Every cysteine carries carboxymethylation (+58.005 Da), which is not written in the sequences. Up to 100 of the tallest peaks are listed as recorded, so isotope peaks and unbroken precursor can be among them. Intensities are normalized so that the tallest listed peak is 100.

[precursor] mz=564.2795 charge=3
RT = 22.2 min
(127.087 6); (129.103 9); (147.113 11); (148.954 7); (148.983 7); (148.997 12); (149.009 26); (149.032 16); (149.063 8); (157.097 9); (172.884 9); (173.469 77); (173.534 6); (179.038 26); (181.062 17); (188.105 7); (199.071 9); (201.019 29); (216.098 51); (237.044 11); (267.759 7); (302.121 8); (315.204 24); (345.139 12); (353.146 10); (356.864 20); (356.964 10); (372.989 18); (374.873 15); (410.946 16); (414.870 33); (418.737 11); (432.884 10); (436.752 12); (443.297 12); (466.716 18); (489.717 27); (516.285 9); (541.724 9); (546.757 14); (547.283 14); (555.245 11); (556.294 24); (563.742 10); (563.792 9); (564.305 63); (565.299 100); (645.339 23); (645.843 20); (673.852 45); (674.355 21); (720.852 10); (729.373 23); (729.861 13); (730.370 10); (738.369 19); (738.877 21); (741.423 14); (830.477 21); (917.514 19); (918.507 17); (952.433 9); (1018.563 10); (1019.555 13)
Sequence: SQEGPSSTSGTTQKPAK (99%)
Mods: none; Molecular formula: C68H115N21O29; Theoretical neutral mass: 1689.8170 Da; Explained intensity: 31%; Bonds covered: 9 of 16; Source protein: Rho GTPase-activating protein 31 (ARHGAP31, Q2M1Z3); Taxon: Homo sapiens; Precursor neutral mass: 1689.817 Da; Order not shown by the fragments: S1-Q2, P5-S7, G10-Q13, P15-A16
Fragment matches: 216.098 b2, 673.852 y14²⁺, 315.204 y3, 645.339 y13²⁺, 729.373 y15-H2O²⁺, 738.877 y15²⁺ iso1, 830.477 y8, 674.355 y14²⁺ iso1, 645.843 y13²⁺ iso1, 917.514 y9, 738.369 y15²⁺, 729.861 y15-NH3²⁺, 443.297 y4, 345.139 b3, 147.113 y1, 1018.563 y10, 129.103 y1-H2O, 199.071 b2-NH3, 188.105 a2

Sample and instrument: The analysed material came from Homo sapiens. Recorded for this sample: material: immortalized podocytes, streptavidin pulldown; treatment: BioID bait Rac1; genotype: nucleotide-free mutant. Enzyme used for proteolysis: trypsin. The instrument used was Orbitrap Fusion.